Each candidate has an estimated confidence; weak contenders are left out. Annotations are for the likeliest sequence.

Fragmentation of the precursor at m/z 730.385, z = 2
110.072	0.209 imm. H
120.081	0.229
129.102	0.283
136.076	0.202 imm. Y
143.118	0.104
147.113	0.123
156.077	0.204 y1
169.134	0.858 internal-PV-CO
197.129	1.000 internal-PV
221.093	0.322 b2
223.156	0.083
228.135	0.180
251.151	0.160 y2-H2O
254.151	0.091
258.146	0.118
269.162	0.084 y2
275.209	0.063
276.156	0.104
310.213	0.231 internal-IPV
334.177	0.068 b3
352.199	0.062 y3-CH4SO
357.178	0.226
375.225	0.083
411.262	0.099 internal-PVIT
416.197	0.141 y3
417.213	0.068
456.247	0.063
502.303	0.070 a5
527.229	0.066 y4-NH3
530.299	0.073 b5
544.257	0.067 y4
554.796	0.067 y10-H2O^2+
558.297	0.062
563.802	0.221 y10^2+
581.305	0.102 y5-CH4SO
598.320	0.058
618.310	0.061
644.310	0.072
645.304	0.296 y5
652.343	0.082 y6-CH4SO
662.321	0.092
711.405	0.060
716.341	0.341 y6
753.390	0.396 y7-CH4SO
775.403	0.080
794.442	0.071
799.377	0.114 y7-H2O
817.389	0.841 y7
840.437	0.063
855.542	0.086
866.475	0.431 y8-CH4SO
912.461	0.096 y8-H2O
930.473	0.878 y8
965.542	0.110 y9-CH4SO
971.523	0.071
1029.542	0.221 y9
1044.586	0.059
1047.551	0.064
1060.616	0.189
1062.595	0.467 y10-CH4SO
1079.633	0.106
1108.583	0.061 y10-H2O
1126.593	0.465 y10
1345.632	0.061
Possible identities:
#1 YGIPVITATQM(ox)LH (confidence 99%)

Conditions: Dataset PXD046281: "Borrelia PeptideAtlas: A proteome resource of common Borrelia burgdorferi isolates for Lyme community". Material from Borreliella burgdorferi was analysed.